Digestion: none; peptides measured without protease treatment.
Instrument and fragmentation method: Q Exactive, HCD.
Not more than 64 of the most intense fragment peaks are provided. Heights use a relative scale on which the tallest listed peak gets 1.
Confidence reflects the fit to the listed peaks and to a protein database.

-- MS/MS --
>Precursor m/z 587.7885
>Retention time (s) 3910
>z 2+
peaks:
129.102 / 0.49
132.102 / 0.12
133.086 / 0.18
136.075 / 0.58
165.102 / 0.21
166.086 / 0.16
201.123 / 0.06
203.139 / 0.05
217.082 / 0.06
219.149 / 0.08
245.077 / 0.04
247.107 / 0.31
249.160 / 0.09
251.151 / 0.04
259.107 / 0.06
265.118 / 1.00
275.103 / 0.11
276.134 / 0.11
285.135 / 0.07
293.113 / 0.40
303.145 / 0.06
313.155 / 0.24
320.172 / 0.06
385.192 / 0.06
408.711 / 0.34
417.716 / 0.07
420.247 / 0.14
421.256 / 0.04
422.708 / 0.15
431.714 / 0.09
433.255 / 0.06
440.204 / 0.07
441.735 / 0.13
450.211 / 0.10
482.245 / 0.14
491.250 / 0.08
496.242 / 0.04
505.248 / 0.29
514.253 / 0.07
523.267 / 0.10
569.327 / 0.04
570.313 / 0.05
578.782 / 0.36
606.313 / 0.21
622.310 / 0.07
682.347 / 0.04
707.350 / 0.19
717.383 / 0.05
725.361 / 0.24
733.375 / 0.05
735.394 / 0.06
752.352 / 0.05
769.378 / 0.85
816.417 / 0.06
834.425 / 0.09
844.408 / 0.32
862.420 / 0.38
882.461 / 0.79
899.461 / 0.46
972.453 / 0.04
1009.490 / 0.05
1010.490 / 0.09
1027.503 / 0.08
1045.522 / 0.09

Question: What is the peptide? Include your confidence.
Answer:
- EYIYRHFF | 99%

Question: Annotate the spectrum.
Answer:
m/z 265.118: a2
m/z 769.378: y5
m/z 882.461: y6
m/z 136.075: imm. Y
m/z 293.113: b2
m/z 862.420: b6
m/z 578.782: precursor-18^2
m/z 844.408: b6-18
m/z 505.248: b7^2
m/z 725.361: b5
m/z 313.155: y2
m/z 606.313: y4
m/z 707.350: b5-18
m/z 166.086: y1
m/z 422.708: b6-18^2
m/z 441.735: y6^2
m/z 275.103: b2-18
m/z 450.211: y3
m/z 523.267: y7^2
m/z 1045.522: y7
m/z 834.425: a6
m/z 431.714: b6^2
m/z 285.135: int. HF
m/z 433.255: int. IYR
m/z 385.192: y5^2
m/z 320.172: int. YR
m/z 570.313: int. IYRH
m/z 752.352: y5-17
m/z 1009.490: b7
m/z 496.242: b7-18^2

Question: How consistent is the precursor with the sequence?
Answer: Calculated m/z: 587.7876; error: +1.5 ppm.